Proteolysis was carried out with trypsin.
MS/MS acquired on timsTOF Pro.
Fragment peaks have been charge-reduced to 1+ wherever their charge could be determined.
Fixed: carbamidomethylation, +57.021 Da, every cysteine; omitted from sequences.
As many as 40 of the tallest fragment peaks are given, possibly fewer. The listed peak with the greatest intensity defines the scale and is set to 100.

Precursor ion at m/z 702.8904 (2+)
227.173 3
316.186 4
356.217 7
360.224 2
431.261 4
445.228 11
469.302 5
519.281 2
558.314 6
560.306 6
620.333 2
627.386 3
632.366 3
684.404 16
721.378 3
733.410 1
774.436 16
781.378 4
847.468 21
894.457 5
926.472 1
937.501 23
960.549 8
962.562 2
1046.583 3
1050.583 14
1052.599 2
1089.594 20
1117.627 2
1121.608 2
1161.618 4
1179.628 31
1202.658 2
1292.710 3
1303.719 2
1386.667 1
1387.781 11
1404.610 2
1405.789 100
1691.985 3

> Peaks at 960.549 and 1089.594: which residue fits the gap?
Here the gap is 129.045, a match for glutamate (E) with its residue mass of 129.043.

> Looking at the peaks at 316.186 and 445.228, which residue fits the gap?
A residue mass of 129.043, that of glutamate (E), matches the observed gap of 129.042.

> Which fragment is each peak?
y5 627.386, y6 684.404, y7 847.468, y8 960.549, y9 1089.594, y10 1303.719, b2 316.186, b3 445.228, b4 558.314, b5 721.378, internal ILE 356.217, internal K[+86.0368]EIY 620.333

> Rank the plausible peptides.
TK[+86.0368]EIYGPILER
Certainty: highly likely

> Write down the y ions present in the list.
y5, y6, y7, y8, y9 and y10.

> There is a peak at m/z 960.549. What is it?
m/z 960.549 corresponds to y8, i.e. the last 8 residues (IYGPILER), charge 1+.

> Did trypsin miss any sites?
Zero missed sites.

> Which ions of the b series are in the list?
b2, b3, b4 and b5.